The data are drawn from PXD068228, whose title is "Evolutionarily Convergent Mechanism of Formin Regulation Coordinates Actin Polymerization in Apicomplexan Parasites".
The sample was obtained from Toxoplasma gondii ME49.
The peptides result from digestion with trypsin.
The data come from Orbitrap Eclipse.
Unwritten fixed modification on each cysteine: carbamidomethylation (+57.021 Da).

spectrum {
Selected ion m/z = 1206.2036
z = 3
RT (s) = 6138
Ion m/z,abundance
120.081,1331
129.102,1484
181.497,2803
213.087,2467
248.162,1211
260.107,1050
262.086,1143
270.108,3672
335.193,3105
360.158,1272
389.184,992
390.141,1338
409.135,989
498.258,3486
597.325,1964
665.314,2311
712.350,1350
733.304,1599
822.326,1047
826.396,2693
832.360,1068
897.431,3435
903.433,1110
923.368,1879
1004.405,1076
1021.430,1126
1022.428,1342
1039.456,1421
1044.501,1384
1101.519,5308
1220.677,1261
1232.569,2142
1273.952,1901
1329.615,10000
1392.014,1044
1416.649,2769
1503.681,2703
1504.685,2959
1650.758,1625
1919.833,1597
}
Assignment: YGFNENNTVTCQIGVGPDFSSPMGFANDVYSTK, probability 99%
PTMs: only the fixed ones
Error: -0.9 ppm
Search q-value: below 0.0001
Precursor neutral mass: 3615.589 Da
Residues whose order the peaks leave open: Y1-V9, T10-V15, G16-D18, T32-K33
Interpreted peaks: 248.162 -> y2, 335.193 -> y3, 498.258 -> y4, 597.325 -> y5, 712.350 -> y6, 826.396 -> y7, 897.431 -> y8, 1044.501 -> y9, 1101.519 -> y10, 1232.569 -> y11, 1329.615 -> y12, 665.314 -> y12 2+, 1416.649 -> y13, 1503.681 -> y14, 1650.758 -> y15, 1919.833 -> y18, 1039.456 -> b9, 129.102 -> y1-H2O, 1021.430 -> b9-H2O, 1022.428 -> b9-NH3, 213.087 -> internal PD, 262.086 -> internal TC, 270.108 -> internal GPD, 360.158 -> internal PDF, 120.081 -> Imm-F, 1504.685 -> y14 iso1